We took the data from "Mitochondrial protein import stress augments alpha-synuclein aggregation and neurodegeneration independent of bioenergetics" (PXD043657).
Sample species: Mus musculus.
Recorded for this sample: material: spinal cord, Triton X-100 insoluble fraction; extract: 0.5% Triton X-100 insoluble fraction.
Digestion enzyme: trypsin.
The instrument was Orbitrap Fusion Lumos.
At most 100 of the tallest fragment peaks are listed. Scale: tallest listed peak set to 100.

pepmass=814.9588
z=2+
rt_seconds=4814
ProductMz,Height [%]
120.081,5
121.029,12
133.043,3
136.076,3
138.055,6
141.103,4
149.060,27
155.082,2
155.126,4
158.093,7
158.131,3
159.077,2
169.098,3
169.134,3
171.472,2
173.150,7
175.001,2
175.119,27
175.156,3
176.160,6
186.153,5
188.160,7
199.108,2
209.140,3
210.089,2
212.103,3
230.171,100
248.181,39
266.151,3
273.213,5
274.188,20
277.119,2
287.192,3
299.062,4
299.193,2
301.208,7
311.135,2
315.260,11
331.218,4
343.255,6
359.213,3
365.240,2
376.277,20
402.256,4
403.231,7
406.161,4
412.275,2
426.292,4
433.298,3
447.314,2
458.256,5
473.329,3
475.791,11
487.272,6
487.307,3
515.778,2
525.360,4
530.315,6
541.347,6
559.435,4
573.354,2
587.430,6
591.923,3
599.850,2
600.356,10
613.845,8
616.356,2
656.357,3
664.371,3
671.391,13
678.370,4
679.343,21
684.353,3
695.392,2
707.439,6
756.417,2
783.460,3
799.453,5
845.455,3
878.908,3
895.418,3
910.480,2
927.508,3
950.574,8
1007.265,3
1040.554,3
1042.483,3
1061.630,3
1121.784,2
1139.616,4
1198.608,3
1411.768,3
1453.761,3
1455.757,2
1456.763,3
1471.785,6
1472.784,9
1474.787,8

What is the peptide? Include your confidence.
(+229.16)-K(+229.16)FTDFEEVR
How sure: almost certain, 98%

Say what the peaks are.
immonium F 120.08, y1-17 158.09, y1 175.12, intact tag 230.17, y2 274.19, y3 403.23, internal FEE 406.16, b4(2+) 475.79, a1 559.44, b1 587.43, b6(2+) 613.85, b7(2+) 678.37, y5 679.34, y7 895.42, b4 950.57, y8 1042.48

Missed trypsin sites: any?
missed=1; after K1.